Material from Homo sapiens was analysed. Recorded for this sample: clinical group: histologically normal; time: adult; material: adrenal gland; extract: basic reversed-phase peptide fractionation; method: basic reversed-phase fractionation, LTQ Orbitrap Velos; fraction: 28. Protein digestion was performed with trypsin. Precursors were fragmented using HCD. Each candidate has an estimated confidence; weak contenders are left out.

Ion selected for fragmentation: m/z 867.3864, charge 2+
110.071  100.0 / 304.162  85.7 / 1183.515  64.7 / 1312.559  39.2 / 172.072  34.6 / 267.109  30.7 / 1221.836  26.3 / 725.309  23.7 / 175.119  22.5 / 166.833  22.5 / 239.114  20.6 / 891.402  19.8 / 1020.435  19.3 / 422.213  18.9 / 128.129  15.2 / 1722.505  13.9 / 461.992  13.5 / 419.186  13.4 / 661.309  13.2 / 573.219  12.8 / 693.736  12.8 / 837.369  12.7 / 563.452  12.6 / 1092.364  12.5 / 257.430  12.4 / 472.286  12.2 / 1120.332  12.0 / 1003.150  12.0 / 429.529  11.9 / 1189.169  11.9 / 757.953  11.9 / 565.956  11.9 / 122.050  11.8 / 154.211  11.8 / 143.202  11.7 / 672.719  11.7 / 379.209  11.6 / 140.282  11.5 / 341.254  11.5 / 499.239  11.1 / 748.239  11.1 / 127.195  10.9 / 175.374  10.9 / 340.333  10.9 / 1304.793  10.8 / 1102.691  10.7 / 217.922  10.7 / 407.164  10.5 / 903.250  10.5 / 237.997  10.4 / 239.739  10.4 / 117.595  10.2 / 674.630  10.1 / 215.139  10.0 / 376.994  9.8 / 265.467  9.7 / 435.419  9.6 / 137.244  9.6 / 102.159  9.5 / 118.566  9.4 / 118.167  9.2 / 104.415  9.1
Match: (carb)-QLHEYETELEDER (99%)
Chemical formula: C72H108N20O30
Calculated monoisotopic mass: 1732.7540 Da
Precursor mass error: +2.4 ppm
Taxon: Homo sapiens
Neutral mass: 1732.758 Da
Residues whose order the peaks leave open: T7-E8, L9-E10
Peaks accounted for:
mz,ion
110.071,immonium H
304.162,y2
1183.515,y9
1312.559,y10
172.072,b1
267.109,internal HE
725.309,y11++
175.119,y1
239.114,internal HE-CO
891.402,y7
1020.435,y8
422.213,b3
419.186,y3
661.309,y5